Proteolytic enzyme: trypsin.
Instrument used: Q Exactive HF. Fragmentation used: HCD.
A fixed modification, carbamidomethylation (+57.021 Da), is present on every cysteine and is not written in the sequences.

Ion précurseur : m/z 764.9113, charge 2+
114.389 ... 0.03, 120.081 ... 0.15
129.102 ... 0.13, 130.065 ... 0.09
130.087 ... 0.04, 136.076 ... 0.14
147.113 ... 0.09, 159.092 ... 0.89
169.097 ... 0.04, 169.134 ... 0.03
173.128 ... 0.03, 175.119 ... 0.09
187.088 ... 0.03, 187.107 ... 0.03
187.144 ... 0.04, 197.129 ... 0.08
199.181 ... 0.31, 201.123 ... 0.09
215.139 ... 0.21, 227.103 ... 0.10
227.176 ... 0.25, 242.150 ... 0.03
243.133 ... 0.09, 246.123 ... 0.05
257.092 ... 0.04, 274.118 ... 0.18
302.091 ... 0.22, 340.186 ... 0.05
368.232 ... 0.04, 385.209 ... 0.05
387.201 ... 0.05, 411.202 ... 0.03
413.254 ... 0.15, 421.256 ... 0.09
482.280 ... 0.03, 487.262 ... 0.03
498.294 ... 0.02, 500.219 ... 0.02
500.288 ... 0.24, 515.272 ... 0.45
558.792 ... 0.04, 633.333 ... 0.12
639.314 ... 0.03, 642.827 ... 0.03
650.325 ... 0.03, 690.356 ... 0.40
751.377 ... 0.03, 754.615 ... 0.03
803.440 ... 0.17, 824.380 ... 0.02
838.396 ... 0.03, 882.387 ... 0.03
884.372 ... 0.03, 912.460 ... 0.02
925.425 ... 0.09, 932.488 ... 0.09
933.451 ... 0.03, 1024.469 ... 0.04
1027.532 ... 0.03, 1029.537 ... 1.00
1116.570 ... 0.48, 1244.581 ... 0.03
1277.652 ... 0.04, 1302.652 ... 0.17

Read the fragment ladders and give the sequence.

A neutral mass of 1527.808 Da follows from the precursor at m/z 764.9113 with charge 2+.

Start at 19.018 (water plus a proton) and follow the y series from the C-terminus:
y1 175.119: +156.101 = R
y3 421.256: +246.137 = maybe F + V; order not shown
y5 633.333: +212.077 = maybe D + P; order not shown
y6 690.356: +57.023 = G
y7 803.440: +113.084 = L/I
y8 932.488: +129.048 = E
y9 1029.537: +97.049 = P
y10 1116.570: +87.033 = S
y11 1302.652: +186.082 = W
MH+ exceeds the last y ion by 226.16, corresponding to maybe L/I + L/I

b series, read from the N-terminus, starting from a proton (1.007):
b2 227.176: +226.169 = maybe L/I + L/I
b3 413.254: +186.078 = W
b4 500.288: +87.034 = S

Sequence with mass gaps: [226.169]WSPELG[212.077][246.137]R. Mass does not tell L from I, so L stands for either.

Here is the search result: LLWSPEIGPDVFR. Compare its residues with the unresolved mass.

- LL: calculated 226.168, observed 226.169
- PD: calculated 212.080, observed 212.077
- VF: calculated 246.137, observed 246.137
The whole peptide comes to 1527.809 Da, against 1527.808 measured.

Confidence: confident
Ions assigned:
  120.08 imm(F)
  159.09 imm(W)
  175.12 y(1)
  199.18 a(2)
  215.14 int EI-CO
  227.10 int PE
  227.18 b(2)
  243.13 int EI
  246.12 int WS-CO
  274.12 int WS
  340.19 int PEI
  387.20 int LWS
  413.25 b(3)
  421.26 y(3)
  482.28 b(4)-H2O
  500.22 int WSPE
  500.29 b(4)
  515.27 y(9)++
  558.79 y(10)++
  633.33 y(5)
  642.83 y(11)-H2O++
  690.36 y(6)
  803.44 y(7)
  932.49 y(8)
  1029.54 y(9)
  1116.57 y(10)
  1302.65 y(11)